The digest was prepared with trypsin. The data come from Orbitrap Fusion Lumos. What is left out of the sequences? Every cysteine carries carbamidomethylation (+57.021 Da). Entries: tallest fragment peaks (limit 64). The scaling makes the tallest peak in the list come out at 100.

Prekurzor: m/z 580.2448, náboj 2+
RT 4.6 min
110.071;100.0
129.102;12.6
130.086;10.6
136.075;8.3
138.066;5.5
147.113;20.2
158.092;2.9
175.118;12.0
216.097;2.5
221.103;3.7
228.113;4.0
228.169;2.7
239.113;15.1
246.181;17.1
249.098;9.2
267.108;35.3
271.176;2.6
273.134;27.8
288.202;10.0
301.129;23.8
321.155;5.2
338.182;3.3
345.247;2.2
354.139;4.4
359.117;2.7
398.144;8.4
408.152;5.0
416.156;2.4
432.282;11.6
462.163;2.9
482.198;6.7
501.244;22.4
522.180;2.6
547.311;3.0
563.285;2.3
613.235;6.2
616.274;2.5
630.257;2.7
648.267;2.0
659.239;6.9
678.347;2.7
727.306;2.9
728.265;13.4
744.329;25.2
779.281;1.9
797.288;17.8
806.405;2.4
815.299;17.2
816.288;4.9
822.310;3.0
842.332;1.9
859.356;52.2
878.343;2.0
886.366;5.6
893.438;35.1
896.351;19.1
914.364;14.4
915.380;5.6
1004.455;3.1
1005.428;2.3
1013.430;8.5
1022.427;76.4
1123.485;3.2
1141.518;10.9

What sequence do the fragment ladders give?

With a charge of 2+, the precursor at m/z 580.2448 amounts to 1158.475 Da as a neutral molecule.

y ions: C-terminus first, starting mass water plus a proton (19.018):
y1 175.118: +156.100 = R
y2 338.182: +163.064 = Y
y3 501.244: +163.062 = Y
y4 616.274: +115.030 = D
y5 744.329: +128.055 = Q
y6 859.356: +115.027 = D
y7 1022.427: +163.071 = Y
Interval from the last y ion to the full peptide (MH+): 137.06 = H

b series read N-terminus first; origin at a proton (1.007):
b2 301.129: +300.122 = possibly H + Y, or N + W (order not shown)
b3 416.156: +115.027 = D
b5 659.239: +243.083 = possibly D + Q, or E + N, or G + W (order not shown)
b6 822.310: +163.071 = Y
The gap from the last b ion to the whole peptide (MH+, less water) is 319.16, which corresponds to possibly R + Y (order not shown)

HYDQDYYR, calculated mass 1158.473 Da, is the peptide that was matched.

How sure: confident, 99%
Interpreted peaks: Imm-H = 110.071; Imm-Y = 136.075; y1-NH3+ = 158.092; y1+ = 175.118; a2+ = 273.134; b2+ = 301.129; y2-NH3+ = 321.155; y2+ = 338.182; int. DQD = 359.117; b3-H2O+ = 398.144; b3+ = 416.156; y3+ = 501.244; int. YDQD = 522.180; y4+ = 616.274; b5+ = 659.239; y5-NH3+ = 727.306; y5+ = 744.329; b6+ = 822.310; y6-NH3+ = 842.332; y6+ = 859.356; y7+ = 1022.427